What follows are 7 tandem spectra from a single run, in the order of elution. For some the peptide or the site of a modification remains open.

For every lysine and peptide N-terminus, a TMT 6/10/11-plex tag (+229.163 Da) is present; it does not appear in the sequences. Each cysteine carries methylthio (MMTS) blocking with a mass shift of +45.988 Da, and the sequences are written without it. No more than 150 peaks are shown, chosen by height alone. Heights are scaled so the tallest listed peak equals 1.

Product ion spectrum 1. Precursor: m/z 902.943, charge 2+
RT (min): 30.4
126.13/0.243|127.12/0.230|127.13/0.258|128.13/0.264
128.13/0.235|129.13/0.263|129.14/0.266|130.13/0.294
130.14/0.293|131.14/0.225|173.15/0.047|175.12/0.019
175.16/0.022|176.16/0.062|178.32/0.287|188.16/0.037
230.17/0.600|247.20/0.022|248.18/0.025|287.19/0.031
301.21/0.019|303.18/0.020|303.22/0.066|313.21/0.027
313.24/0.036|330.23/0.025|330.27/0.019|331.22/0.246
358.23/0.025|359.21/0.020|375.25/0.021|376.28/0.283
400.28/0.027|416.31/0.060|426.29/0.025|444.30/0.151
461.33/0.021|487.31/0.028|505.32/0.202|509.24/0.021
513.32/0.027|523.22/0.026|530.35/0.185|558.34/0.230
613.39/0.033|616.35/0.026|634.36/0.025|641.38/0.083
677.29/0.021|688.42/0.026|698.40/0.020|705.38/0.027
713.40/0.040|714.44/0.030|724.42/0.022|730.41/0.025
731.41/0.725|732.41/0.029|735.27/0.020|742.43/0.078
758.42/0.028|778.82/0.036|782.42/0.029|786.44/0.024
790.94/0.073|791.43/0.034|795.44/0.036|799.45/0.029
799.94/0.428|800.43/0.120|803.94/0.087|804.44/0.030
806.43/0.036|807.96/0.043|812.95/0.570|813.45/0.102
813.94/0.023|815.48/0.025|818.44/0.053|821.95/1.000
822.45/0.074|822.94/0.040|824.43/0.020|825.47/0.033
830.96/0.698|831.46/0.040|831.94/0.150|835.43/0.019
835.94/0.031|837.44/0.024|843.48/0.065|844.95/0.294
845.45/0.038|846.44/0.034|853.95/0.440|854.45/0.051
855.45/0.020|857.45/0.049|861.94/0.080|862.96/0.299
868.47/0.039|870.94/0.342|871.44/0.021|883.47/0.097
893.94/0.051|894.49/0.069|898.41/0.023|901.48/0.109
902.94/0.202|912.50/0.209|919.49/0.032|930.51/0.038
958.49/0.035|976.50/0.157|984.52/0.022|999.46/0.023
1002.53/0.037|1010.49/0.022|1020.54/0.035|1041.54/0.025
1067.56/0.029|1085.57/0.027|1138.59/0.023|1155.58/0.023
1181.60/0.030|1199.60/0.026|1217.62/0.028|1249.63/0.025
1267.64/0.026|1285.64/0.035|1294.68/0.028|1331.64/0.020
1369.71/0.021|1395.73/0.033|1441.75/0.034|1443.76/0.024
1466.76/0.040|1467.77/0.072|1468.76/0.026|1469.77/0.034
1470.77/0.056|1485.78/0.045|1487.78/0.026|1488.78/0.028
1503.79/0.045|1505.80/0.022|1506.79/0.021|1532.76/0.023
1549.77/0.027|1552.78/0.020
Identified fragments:
y1	376.28
y2	505.32
y3	634.36
y4	731.41
y5	818.44
y6	919.49
b1	331.22
b2	444.30
b3	558.34
b4	705.38
y2-H2O	487.31
y3-H2O	616.35
y4-H2O	713.40
y7-H3PO4	1002.53
b2-H2O	426.29
b4-CH4SO	641.38
b7-H3PO4	976.50
b10-H3PO4	1331.64
a1	303.22
a2	416.31
a3	530.35
parent-H3PO4++	853.95
parent-CH4SO++	870.94
parent-H2O++	893.94
parent++	902.94
whole tag	230.17
reporter ion	126.13
reporter ion	127.12
reporter ion	127.13
reporter ion	128.13
reporter ion	128.13
reporter ion	129.13
reporter ion	129.14
reporter ion	130.13
reporter ion	130.14
reporter ion	131.14
y4 iso1	732.41
parent-H3PO4++ iso1	854.45
parent-CH4SO++ iso1	871.44
Best hit: TLNM[Oxidation]T[Phospho]TSPEEK
How sure: weak, 55%
Lower-ranked matches: TLNM[Oxidation]TT[Phospho]SPEEK - weak, 40%

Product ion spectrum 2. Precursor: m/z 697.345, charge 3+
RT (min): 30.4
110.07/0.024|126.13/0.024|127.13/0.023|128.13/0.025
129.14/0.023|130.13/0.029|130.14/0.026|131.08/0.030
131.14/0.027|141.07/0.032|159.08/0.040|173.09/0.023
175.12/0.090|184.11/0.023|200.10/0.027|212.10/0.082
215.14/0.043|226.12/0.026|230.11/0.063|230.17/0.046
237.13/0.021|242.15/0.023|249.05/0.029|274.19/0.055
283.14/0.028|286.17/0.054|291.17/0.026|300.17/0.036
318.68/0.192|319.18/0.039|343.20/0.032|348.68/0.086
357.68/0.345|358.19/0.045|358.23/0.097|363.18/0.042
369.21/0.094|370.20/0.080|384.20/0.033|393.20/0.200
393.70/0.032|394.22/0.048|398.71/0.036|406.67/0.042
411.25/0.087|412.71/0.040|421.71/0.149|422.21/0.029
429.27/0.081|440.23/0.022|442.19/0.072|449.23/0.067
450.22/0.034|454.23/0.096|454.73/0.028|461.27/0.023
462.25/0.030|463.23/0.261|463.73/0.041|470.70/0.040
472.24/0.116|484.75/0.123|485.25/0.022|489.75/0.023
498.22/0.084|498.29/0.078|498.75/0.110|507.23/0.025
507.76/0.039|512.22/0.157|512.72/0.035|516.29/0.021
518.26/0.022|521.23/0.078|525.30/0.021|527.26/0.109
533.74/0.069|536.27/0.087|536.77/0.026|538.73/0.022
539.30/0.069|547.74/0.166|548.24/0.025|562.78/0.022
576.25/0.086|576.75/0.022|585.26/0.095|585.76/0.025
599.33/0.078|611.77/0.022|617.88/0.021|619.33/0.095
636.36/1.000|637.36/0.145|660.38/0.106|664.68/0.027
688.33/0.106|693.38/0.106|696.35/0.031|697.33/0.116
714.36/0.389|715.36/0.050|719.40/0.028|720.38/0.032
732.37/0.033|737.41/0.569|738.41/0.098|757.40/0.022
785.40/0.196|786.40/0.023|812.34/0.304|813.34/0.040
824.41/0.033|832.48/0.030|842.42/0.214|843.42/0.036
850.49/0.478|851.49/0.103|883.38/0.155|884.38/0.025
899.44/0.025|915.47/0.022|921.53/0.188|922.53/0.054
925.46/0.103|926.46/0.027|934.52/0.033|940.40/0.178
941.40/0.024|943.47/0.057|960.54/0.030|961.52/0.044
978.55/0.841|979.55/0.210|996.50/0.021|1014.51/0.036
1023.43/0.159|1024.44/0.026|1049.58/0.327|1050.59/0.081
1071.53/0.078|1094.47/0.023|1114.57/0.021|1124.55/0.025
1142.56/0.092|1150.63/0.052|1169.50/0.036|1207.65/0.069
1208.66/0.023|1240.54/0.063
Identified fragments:
y1	175.12
y2	274.19
y3	411.25
y4	539.30
y5	636.36
y5++	318.68
y6	737.41
y6++	369.21
y7	850.49
y8	921.53
y8++	461.27
y9	978.55
y10	1049.58
y10++	525.30
y11	1150.63
y12	1207.65
b1	358.23
b2	429.27
b5	812.34
b6	883.38
b7	940.40
b10	1169.50
b11	1240.54
y3-NH3	394.22
y5-NH3	619.33
y6-H2O	719.40
y6-NH3	720.38
y7-H2O	832.48
y9-H2O	960.54
y9-NH3	961.52
y10-H2O++	516.29
b3-H3PO4	498.29
b4-H3PO4	599.33
b5-H3PO4	714.36
b6-H3PO4	785.40
b7-H3PO4	842.42
b8-H3PO4	943.47
b8-H2O	1023.43
b9-H3PO4	1014.51
b9-H2O	1094.47
b10-H3PO4	1071.53
b11-H3PO4	1142.56
parent-H3PO4+++	664.68
internal GT-CO	131.08
internal GT-H2O	141.07
internal GT	159.08
internal TA	173.09
internal AGA	200.10
internal AGT-H2O	212.10
internal LT	215.14
internal PQ	226.12
internal AGT	230.11
internal HV	237.13
internal GAL	242.15
internal ALT	286.17
internal GALT	343.20
internal PQH	363.18
internal PQHV	462.25
imm H	110.07
whole tag	230.17
reporter ion	126.13
reporter ion	127.13
reporter ion	128.13
reporter ion	129.14
reporter ion	130.13
reporter ion	130.14
reporter ion	131.14
y5++ iso1	319.18
y5 iso1	637.36
b5-H3PO4 iso1	715.36
y6 iso1	738.41
b6-H3PO4 iso1	786.40
b5 iso1	813.34
b7-H3PO4 iso1	843.42
y7 iso1	851.49
b6 iso1	884.38
y8 iso1	922.53
b7 iso1	941.40
y9 iso1	979.55
b8-H2O iso1	1024.44
y10 iso1	1050.59
y12 iso1	1208.66
Best hit: QAS[Phospho]TDAGTAGALTPQHVR
How sure: strong, 85%
Lower-ranked matches: QAST[Phospho]DAGTAGALTPQHVR - very weak, 10%

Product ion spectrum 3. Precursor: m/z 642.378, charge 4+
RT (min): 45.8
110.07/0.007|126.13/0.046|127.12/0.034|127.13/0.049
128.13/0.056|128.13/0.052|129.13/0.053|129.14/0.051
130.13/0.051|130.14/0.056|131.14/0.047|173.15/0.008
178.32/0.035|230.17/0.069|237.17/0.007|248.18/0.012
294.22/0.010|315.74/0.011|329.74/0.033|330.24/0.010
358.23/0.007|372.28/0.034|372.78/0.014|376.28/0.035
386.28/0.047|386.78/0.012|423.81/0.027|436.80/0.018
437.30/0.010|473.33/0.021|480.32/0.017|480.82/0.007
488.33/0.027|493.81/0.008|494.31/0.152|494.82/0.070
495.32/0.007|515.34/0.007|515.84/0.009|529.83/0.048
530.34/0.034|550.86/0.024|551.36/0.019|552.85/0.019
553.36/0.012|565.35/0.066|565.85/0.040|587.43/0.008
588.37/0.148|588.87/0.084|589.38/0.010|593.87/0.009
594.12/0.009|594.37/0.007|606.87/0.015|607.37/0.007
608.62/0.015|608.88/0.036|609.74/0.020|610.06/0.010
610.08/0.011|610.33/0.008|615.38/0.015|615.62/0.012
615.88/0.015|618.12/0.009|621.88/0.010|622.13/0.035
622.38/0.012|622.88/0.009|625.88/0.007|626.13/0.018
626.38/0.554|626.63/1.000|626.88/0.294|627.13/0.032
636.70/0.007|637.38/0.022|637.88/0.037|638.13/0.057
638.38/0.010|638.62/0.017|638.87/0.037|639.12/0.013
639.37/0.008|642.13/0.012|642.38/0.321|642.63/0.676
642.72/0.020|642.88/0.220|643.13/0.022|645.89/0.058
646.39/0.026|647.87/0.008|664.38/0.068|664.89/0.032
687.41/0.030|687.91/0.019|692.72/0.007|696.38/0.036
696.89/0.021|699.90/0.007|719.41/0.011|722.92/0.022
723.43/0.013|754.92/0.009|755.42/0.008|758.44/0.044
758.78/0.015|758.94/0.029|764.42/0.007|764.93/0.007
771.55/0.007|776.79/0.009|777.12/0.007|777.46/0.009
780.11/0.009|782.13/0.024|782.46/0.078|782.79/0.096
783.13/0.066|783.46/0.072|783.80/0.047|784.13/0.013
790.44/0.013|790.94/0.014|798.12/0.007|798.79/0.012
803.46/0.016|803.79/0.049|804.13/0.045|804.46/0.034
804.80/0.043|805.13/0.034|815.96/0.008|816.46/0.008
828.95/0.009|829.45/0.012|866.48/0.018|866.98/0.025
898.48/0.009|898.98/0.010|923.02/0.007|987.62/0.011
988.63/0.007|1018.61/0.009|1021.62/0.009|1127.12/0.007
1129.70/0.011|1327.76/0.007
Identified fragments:
y1	376.28
y3++	423.81
y4++	488.33
y5++	552.85
y6++	588.37
b1	587.43
b1++	294.22
b2++	329.74
b3	771.55
b3++	386.28
b4++	436.80
b5	987.62
b5++	494.31
b6++	529.83
b7	1129.70
b7++	565.35
parent-H2O++++	637.88
parent-NH3++++	638.13
parent++++	642.38
whole tag	230.17
reporter ion	126.13
reporter ion	127.12
reporter ion	127.13
reporter ion	128.13
reporter ion	128.13
reporter ion	129.13
reporter ion	129.14
reporter ion	130.13
reporter ion	130.14
reporter ion	131.14
b2++ iso1	330.24
b3++ iso1	386.78
b4++ iso1	437.30
b5++ iso1	494.82
b5++ iso2	495.32
b6++ iso1	530.34
y5++ iso1	553.36
b7++ iso1	565.85
y6++ iso1	588.87
y6++ iso2	589.38
parent-NH3++++ iso1	638.38
parent-NH3++++ iso2	638.62
parent-NH3++++ iso3	638.87
parent++++ iso1	642.63
parent++++ iso2	642.88
parent++++ iso3	643.13
b5 iso1	988.63
Best hit: KAITDAAMMAEELKK
How sure: strong, 90%

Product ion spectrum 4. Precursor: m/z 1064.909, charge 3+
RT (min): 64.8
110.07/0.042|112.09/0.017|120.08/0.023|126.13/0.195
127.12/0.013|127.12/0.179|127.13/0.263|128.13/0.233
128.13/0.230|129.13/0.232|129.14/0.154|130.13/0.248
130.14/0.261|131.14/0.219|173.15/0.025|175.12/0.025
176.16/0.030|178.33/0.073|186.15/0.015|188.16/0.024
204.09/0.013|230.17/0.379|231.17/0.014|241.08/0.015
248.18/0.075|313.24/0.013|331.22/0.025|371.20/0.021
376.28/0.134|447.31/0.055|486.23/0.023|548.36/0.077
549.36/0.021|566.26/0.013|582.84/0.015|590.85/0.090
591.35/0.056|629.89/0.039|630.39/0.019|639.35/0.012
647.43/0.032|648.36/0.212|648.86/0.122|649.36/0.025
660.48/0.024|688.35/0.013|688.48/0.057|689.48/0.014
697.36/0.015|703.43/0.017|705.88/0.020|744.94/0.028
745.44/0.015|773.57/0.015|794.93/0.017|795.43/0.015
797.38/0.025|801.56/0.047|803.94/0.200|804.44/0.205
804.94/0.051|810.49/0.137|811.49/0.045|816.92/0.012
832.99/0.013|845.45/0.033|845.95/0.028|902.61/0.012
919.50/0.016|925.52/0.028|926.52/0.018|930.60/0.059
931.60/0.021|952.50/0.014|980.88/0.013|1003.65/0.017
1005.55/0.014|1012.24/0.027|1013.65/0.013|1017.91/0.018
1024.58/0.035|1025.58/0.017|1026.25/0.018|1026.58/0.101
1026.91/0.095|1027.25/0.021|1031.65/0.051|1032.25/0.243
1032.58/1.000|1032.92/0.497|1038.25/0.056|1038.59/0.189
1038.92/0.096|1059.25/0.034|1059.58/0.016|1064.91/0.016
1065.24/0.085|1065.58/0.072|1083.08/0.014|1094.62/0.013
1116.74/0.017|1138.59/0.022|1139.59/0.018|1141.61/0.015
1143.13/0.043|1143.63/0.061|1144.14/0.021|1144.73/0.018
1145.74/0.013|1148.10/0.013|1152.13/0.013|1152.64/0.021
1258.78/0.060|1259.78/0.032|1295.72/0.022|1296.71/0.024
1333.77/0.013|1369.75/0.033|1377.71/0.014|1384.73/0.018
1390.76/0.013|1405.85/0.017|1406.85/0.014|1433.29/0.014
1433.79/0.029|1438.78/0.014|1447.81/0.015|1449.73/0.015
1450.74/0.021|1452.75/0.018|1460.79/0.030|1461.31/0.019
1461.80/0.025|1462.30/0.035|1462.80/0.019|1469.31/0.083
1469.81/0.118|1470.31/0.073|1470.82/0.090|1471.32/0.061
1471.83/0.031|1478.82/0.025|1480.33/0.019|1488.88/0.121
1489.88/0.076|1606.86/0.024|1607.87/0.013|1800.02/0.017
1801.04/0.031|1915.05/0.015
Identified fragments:
y1	376.28
y2	447.31
y3	548.36
y4	647.43
y5	810.49
y6	925.52
y7	1024.58
y8++	590.85
y9	1295.72
y9++	648.36
y10++	705.88
y12	1606.86
y12++	803.94
b1	331.22
b2	688.48
b3	801.56
b4	930.60
b5	1031.65
b6	1144.73
b7	1258.78
b7++	629.89
b8	1405.85
b8++	703.43
y9-H2O++	639.35
y10-NH3++	697.36
y12-H2O++	794.93
y13-H3PO4++	845.45
y17-H3PO4++	1083.08
b5-H2O	1013.65
b9-H3PO4	1488.88
b9-H3PO4++	744.94
b12-H3PO4	1800.02
b13-H3PO4	1915.05
b16-H3PO4++	1143.13
a2	660.48
a3	773.57
a4	902.61
a5	1003.65
a6	1116.74
parent-H3PO4+++	1032.25
parent+++	1064.91
internal DRV	371.20
internal VDDR	486.23
imm R-NH3	112.09
imm F	120.08
whole tag	230.17
reporter ion	126.13
reporter ion	127.12
reporter ion	127.12
reporter ion	127.13
reporter ion	128.13
reporter ion	128.13
reporter ion	129.13
reporter ion	129.14
reporter ion	130.13
reporter ion	130.14
reporter ion	131.14
whole tag iso1	231.17
y3 iso1	549.36
y8++ iso1	591.35
b7++ iso1	630.39
y9++ iso1	648.86
y9++ iso2	649.36
b2 iso1	689.48
b9-H3PO4++ iso1	745.44
y12-H2O++ iso1	795.43
y12++ iso1	804.44
y12++ iso2	804.94
y5 iso1	811.49
y13-H3PO4++ iso1	845.95
y6 iso1	926.52
b4 iso1	931.60
y7 iso1	1025.58
b16-H3PO4++ iso1	1143.63
b16-H3PO4++ iso2	1144.14
b6 iso1	1145.74
b7 iso1	1259.78
y9 iso1	1296.71
b8 iso1	1406.85
b9-H3PO4 iso1	1489.88
y12 iso1	1607.87
b12-H3PO4 iso1	1801.04
Best hit: TKIETLNFT[Phospho]PVDDRVDYVTAK
How sure: very strong, 99%

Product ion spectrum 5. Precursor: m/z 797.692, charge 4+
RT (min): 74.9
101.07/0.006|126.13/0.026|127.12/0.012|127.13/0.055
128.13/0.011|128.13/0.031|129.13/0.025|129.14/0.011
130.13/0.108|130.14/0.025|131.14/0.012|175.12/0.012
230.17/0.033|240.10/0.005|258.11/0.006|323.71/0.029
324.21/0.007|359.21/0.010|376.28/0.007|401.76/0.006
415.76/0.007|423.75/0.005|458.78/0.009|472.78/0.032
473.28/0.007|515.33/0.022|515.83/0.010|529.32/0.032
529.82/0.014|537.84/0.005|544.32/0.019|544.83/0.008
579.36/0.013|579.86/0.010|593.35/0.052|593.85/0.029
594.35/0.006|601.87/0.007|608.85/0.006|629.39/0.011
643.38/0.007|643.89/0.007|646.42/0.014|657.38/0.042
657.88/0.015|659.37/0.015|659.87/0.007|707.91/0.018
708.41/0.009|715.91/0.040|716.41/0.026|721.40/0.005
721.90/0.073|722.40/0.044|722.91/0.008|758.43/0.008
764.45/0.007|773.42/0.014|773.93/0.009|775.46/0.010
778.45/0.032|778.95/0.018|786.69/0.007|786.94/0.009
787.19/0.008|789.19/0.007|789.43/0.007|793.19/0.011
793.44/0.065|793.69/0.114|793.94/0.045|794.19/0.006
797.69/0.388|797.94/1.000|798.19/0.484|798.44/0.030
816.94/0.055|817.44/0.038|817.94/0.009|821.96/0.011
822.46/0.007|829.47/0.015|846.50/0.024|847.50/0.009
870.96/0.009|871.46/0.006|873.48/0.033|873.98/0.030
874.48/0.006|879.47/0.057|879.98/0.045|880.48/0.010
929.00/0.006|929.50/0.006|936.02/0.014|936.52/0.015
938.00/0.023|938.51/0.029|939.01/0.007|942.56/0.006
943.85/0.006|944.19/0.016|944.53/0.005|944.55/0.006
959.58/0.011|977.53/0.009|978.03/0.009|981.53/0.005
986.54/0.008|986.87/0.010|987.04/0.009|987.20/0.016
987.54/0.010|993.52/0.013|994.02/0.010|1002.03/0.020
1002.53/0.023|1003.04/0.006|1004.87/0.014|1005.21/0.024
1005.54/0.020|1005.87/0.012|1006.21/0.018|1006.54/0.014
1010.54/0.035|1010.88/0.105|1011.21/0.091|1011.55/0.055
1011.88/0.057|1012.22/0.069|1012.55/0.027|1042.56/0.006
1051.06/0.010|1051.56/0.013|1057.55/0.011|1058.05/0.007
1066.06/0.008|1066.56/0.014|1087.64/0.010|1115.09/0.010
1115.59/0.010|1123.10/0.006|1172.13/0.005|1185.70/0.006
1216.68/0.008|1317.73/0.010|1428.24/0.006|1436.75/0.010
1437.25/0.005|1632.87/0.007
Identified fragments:
y1	175.12
y4	646.42
y4++	323.71
y5	775.46
y6	846.50
y6++	423.75
y7	959.58
y8	1087.64
y8++	544.32
y9	1216.68
y9++	608.85
y10	1317.73
y10++	659.37
y11++	715.91
y12++	773.42
y13	1632.87
y13++	816.94
y14++	873.48
y15++	938.00
y16++	1002.03
y17++	1066.06
y21+++	943.85
b1	359.21
b3++	415.76
b4	944.55
b4++	472.78
b5++	529.32
b6	1185.70
b6++	593.35
b7++	657.38
b8++	721.90
b9++	778.45
b10++	821.96
b11++	879.47
b12++	936.02
b13++	986.54
b14++	1051.06
b15++	1115.09
y4-NH3	629.39
y5-NH3	758.43
y6-NH3	829.47
y7-NH3	942.56
y15-H2O++	929.00
y16-NH3++	993.52
y17-NH3++	1057.55
b11-NH3++	870.96
b13-H2O++	977.53
parent-H2O++++	793.19
parent-NH3++++	793.44
parent++++	797.69
internal QE-H2O	240.10
internal QE	258.11
imm Q	101.07
whole tag	230.17
reporter ion	126.13
reporter ion	127.12
reporter ion	127.13
reporter ion	128.13
reporter ion	128.13
reporter ion	129.13
reporter ion	129.14
reporter ion	130.13
reporter ion	130.14
reporter ion	131.14
y4++ iso1	324.21
b4++ iso1	473.28
b5++ iso1	529.82
y8++ iso1	544.83
b6++ iso1	593.85
b6++ iso2	594.35
b7++ iso1	657.88
y10++ iso1	659.87
y11++ iso1	716.41
b8++ iso1	722.40
b8++ iso2	722.91
y12++ iso1	773.93
b9++ iso1	778.95
parent-NH3++++ iso1	793.69
parent-NH3++++ iso2	793.94
parent-NH3++++ iso3	794.19
parent++++ iso1	797.94
parent++++ iso2	798.19
parent++++ iso3	798.44
y13++ iso1	817.44
y13++ iso2	817.94
b10++ iso1	822.46
y6 iso1	847.50
b11-NH3++ iso1	871.46
y14++ iso1	873.98
y14++ iso2	874.48
b11++ iso1	879.98
b11++ iso2	880.48
y15-H2O++ iso1	929.50
b12++ iso1	936.52
y15++ iso1	938.51
y15++ iso2	939.01
y21+++ iso1	944.19
y21+++ iso2	944.53
b13-H2O++ iso1	978.03
b13++ iso1	987.04
b13++ iso2	987.54
y16-NH3++ iso1	994.02
y16++ iso1	1002.53
y16++ iso2	1003.04
b14++ iso1	1051.56
y17-NH3++ iso1	1058.05
y17++ iso1	1066.56
b15++ iso1	1115.59
Best hit: ENKNLQQEISDLTEQIAEGGKR
How sure: very strong, 99%

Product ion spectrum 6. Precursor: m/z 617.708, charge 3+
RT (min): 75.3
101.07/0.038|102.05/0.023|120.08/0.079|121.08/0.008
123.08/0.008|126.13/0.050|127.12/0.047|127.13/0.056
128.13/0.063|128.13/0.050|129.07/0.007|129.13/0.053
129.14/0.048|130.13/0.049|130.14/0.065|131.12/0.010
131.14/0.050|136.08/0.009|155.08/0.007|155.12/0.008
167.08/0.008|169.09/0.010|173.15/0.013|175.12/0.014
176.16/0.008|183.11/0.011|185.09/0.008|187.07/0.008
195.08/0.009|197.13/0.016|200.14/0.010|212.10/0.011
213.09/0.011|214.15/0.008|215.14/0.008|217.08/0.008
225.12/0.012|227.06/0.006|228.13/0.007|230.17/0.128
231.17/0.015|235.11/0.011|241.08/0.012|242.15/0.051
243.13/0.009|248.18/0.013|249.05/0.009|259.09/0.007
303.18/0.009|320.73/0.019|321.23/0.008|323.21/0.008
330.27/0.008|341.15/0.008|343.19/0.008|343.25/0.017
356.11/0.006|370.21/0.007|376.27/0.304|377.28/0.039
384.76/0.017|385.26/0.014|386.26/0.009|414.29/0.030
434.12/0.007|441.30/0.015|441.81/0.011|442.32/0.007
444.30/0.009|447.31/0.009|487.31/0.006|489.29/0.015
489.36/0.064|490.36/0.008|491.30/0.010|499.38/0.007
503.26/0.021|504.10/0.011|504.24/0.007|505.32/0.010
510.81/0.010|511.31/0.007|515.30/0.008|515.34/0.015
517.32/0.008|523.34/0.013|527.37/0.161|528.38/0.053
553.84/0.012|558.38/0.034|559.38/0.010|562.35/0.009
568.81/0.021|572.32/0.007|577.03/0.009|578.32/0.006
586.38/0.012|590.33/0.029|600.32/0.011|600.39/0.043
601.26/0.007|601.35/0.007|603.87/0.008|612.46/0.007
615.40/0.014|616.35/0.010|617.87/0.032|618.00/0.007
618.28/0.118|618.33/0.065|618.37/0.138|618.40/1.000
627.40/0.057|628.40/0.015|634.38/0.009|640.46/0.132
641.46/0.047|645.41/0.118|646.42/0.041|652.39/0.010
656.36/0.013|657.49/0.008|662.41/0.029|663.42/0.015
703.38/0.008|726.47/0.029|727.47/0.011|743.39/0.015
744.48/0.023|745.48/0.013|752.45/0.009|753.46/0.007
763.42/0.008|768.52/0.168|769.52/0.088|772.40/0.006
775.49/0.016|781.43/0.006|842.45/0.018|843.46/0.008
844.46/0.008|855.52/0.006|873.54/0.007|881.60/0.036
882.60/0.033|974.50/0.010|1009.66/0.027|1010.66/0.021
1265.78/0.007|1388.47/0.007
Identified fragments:
y1	376.27
y2	489.36
y3	656.36
y4	743.39
y5	842.45
b1	343.25
b2	414.29
b3	527.37
b4	640.46
b5	768.52
b6	881.60
b7	1009.66
y3-H3PO4	558.38
y4-H3PO4	645.41
y4-H3PO4++	323.21
y5-H3PO4	744.48
a3	499.38
a4	612.46
internal QV-CO	200.14
internal IQ-CO	214.15
internal QV	228.13
internal IQ	242.15
internal QLQ	370.21
imm Q	101.07
whole tag	230.17
reporter ion	126.13
reporter ion	127.12
reporter ion	127.13
reporter ion	128.13
reporter ion	128.13
reporter ion	129.13
reporter ion	129.14
reporter ion	130.13
reporter ion	130.14
reporter ion	131.14
whole tag iso1	231.17
y1 iso1	377.28
y2 iso1	490.36
b3 iso1	528.38
y3-H3PO4 iso1	559.38
b4 iso1	641.46
y4-H3PO4 iso1	646.42
y5-H3PO4 iso1	745.48
b5 iso1	769.52
y5 iso1	843.46
y5 iso2	844.46
b6 iso1	882.60
b7 iso1	1010.66
Best hit: LALIQLQVSS[Phospho]IK
How sure: very strong, 98%

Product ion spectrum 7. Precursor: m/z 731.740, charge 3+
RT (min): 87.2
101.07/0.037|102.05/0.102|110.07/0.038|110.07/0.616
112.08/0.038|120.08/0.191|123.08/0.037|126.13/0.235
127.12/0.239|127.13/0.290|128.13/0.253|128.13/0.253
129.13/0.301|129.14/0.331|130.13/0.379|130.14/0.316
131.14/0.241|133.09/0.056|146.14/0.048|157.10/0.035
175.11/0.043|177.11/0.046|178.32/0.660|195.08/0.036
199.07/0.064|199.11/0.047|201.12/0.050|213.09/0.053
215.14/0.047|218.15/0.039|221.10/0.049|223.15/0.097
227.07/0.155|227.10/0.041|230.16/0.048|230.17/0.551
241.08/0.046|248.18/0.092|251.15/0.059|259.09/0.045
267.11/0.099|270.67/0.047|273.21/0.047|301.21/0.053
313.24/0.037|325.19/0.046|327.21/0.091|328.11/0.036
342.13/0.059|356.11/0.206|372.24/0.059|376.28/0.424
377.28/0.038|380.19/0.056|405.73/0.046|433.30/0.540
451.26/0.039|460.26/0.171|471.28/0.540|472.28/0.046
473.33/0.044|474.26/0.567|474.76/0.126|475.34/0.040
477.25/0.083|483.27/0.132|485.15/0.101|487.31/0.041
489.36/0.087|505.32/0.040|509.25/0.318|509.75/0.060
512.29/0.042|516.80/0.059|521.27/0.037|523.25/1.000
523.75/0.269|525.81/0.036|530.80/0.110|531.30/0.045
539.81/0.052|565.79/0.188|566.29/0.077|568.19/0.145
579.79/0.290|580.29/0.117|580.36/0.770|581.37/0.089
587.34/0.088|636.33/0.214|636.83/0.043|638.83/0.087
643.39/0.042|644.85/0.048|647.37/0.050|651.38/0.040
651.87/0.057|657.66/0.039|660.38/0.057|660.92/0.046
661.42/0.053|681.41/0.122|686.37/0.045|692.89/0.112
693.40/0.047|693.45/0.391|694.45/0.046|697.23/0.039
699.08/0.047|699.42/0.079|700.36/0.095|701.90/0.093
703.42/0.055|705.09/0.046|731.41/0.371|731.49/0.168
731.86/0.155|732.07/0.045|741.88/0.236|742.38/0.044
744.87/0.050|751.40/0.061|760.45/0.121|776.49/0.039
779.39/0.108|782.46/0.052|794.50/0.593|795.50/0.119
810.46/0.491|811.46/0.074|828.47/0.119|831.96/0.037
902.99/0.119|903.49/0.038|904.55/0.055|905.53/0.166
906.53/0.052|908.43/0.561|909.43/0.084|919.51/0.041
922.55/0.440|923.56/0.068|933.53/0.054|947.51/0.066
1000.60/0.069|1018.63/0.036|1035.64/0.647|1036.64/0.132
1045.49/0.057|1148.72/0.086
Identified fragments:
y1	376.28
y2	433.30
y3	580.36
y4	693.45
y5	794.50
y6	922.55
y7	1035.64
y8	1148.72
y9++	643.39
b5	779.39
b6	908.43
b7	1045.49
b7++	523.25
b8++	579.79
b9++	636.33
b10++	700.36
y5-H2O	776.49
y6-H2O	904.55
y6-NH3	905.53
b3-H3PO4	471.28
b5-H3PO4	681.41
b6-H3PO4	810.46
b7-H3PO4	947.51
b7-H3PO4++	474.26
b8-H3PO4++	530.80
b9-H3PO4++	587.34
b10-H3PO4++	651.38
b11-H3PO4++	701.90
b11-H2O++	741.88
a5	751.40
parent-H3PO4+++	699.08
internal TL	215.14
internal HI-CO	223.15
internal HI	251.15
internal EH	267.11
internal LEH	380.19
internal PLEH	477.25
imm Q	101.07
imm E	102.05
imm H	110.07
imm F	120.08
whole tag	230.17
reporter ion	126.13
reporter ion	127.12
reporter ion	127.13
reporter ion	128.13
reporter ion	128.13
reporter ion	129.13
reporter ion	129.14
reporter ion	130.13
reporter ion	130.14
reporter ion	131.14
y1 iso1	377.28
b3-H3PO4 iso1	472.28
b7-H3PO4++ iso1	474.76
b7++ iso1	523.75
b8-H3PO4++ iso1	531.30
b8++ iso1	580.29
y3 iso1	581.37
b9++ iso1	636.83
b10-H3PO4++ iso1	651.87
y4 iso1	694.45
parent-H3PO4+++ iso1	699.42
b11-H2O++ iso1	742.38
y5 iso1	795.50
b6-H3PO4 iso1	811.46
y6-NH3 iso1	906.53
b6 iso1	909.43
y6 iso1	923.56
y7 iso1	1036.64
Best hit: TAS[Phospho]PLEHILQTLFGK
How sure: strong, 85%
Lower-ranked matches: T[Phospho]ASPLEHILQTLFGK - very weak, 15%

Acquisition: Sample: Mus musculus. Sample details: strain: C57BL/6J; material: quadriceps muscle; extract: TiO2 phosphopeptide enrichment (acetyl-lysine flow-through); sex: female; mixed groups: young, aged, aged + Corylin, pooled reference. Protein cleavage by trypsin. The mass spectrometer used for acquisition was Orbitrap Fusion Lumos.